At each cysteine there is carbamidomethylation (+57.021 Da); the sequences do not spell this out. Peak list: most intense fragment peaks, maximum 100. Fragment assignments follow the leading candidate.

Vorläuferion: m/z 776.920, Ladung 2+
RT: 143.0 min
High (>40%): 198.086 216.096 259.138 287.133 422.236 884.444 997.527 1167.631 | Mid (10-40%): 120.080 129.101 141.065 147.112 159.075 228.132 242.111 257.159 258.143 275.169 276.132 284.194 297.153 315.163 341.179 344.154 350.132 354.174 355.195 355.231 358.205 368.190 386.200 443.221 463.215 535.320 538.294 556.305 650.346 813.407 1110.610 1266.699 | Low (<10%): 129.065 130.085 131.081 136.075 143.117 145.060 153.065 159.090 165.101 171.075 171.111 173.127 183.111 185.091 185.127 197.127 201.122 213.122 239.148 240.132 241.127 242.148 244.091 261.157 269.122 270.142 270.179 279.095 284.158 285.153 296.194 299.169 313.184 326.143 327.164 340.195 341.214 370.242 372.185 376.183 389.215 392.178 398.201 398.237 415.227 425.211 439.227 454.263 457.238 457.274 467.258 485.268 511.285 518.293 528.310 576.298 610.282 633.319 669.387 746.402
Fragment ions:
120.08 → F immonium
129.07 → int(GA)
129.10 → y(1)-H2O
130.09 → y(1)-NH3
131.08 → a(2)
136.08 → Y immonium
141.07 → b(2)-H2O
143.12 → int(AV-CO)
145.06 → int(SG)
147.11 → y(1)
159.08 → b(2)
171.11 → int(AV)
185.13 → int(LA)
198.09 → b(3)-H2O
216.10 → b(3)
228.13 → int(GAV)
257.16 → y(2)-H2O
258.14 → y(2)-NH3
259.14 → a(4)
261.16 → int(LF)
269.12 → b(4)-H2O
270.18 → int(VGL)
275.17 → y(2)
276.13 → int(FQ)
279.10 → int(YD)
284.19 → int(GLL)
285.15 → int(GAVG)
287.13 → b(4)
315.16 → int(SGAV)
341.21 → int(AVGL)
350.13 → int(AYD)
355.23 → int(GLLA)
358.21 → a(5)
368.19 → b(5)-H2O
376.18 → int(DLF)
386.20 → b(5)
389.22 → int(LFQ)
392.18 → int(YDL)
415.23 → a(6)
422.24 → y(3)
425.21 → b(6)-H2O
443.22 → b(6)
463.22 → int(LAYD)
518.29 → y(4)-NH3
528.31 → a(7)
535.32 → y(4)
538.29 → b(7)-H2O
556.31 → b(7)
633.32 → y(5)-NH3
650.35 → y(5)
669.39 → b(8)
813.41 → y(6)
884.44 → y(7)
997.53 → y(8)
1110.61 → y(9)
1167.63 → y(10)
1266.70 → y(11)
Best match: ASGAVGLLAYDLFQK 99%
Modifications: none
Elemental formula: C72H113N17O21
Backbone bonds with an ion: 13 of 14

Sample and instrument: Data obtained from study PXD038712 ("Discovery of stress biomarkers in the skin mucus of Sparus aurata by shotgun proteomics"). Source organism: Sparus aurata. Sample details: material: skin mucus; treatment: hypoxia. Protease used: trypsin. Measured on Q Exactive.